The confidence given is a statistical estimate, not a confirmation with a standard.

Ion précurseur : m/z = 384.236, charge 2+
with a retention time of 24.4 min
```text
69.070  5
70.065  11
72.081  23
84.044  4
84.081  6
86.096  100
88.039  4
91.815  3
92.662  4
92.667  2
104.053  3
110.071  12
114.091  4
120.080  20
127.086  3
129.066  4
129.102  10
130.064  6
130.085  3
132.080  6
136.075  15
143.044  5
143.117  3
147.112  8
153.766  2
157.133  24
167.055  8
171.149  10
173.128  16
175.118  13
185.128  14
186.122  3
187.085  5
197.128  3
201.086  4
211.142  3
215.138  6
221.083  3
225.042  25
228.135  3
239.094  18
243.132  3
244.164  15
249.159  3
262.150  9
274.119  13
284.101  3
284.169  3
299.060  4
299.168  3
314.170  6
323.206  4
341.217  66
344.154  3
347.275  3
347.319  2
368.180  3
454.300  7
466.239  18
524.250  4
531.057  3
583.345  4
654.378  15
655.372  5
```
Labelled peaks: 86.10 (Imm-L/I), 341.22 (y3), 157.13 (a2), 654.38 (y6), 244.16 (y2), 185.13 (b2), 70.07 (Imm-P), 129.10 (y1-H2O), 147.11 (y1), 454.30 (y4), 84.08 (Imm-K-NH3), 215.14 (internal EL-CO), 314.17 (b3), 583.35 (y5), 201.09 (internal AE), 323.21 (y3-H2O), 84.04 (Imm-E-H2O), 243.13 (internal EL), 130.09 (y1-NH3), 211.14 (internal LP)
Sequence: IAELPPK
Conf.: 0.99
Formula: C36H62N8O10
Monoisotopic mass: 766.4589 Da
Backbone bonds with an ion: 6 of 6

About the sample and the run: Organism: Homo sapiens. Sample conditions: material: saliva. Protease: trypsin. MS2 spectra: HCD, acquired on Q Exactive.